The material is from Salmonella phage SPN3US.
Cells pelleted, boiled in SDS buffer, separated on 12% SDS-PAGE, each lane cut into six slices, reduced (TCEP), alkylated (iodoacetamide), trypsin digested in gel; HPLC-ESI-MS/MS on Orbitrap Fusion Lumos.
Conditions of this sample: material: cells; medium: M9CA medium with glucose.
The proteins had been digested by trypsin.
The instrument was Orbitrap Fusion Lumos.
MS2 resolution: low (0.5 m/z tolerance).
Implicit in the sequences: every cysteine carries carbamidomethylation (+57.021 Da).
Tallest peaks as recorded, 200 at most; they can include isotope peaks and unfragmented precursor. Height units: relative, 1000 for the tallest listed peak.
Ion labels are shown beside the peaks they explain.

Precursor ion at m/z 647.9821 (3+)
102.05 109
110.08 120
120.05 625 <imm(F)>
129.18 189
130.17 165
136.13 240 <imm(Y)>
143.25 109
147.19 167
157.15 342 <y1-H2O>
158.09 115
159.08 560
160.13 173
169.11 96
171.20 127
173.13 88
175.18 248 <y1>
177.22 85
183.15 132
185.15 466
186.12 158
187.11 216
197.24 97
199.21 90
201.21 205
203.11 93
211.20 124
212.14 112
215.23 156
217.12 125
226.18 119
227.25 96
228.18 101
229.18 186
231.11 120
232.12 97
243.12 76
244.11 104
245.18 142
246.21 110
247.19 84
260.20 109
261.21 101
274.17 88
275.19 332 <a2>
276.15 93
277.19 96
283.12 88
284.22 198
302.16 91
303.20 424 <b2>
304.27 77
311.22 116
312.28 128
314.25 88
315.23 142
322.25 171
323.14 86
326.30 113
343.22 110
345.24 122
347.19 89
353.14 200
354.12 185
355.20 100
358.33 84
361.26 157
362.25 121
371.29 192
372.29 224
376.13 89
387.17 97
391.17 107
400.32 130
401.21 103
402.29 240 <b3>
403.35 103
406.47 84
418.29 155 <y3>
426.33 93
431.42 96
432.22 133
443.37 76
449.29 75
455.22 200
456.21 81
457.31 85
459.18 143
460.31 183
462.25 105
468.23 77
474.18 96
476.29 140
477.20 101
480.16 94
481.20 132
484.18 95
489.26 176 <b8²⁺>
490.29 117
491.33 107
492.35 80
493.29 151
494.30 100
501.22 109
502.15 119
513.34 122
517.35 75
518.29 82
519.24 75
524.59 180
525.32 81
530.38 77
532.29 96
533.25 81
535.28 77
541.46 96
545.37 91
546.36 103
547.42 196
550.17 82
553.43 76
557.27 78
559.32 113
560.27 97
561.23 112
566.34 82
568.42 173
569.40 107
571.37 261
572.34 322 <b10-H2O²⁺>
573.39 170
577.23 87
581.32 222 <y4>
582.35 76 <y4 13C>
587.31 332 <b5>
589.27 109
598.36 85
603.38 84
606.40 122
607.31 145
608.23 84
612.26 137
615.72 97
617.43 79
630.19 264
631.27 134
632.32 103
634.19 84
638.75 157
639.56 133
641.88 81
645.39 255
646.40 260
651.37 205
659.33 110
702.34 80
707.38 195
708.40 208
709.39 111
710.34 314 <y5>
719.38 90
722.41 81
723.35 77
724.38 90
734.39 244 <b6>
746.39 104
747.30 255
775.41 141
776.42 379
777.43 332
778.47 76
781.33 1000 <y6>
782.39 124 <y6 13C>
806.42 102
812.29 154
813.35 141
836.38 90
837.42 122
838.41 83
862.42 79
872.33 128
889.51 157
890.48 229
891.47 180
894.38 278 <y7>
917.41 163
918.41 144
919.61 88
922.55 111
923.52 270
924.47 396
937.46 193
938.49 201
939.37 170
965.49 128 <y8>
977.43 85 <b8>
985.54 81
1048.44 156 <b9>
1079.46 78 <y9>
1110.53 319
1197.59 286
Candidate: [Delta:H(2)C(2)]-IYVGQFENAIAEYNER (0.90)
Mods: an acetaldehyde adduct on the N-terminus
Theoretical neutral mass: 1940.9268 Da
Error: -1.2 ppm
Matched intensity: 20%
Bonds covered: 12 of 15
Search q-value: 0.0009
Source protein: Uncharacterized protein (SPN3US_0039, G5DED2)
Residues: 580-595
Organism: Salmonella phage
Precursor neutral mass: 1940.924 Da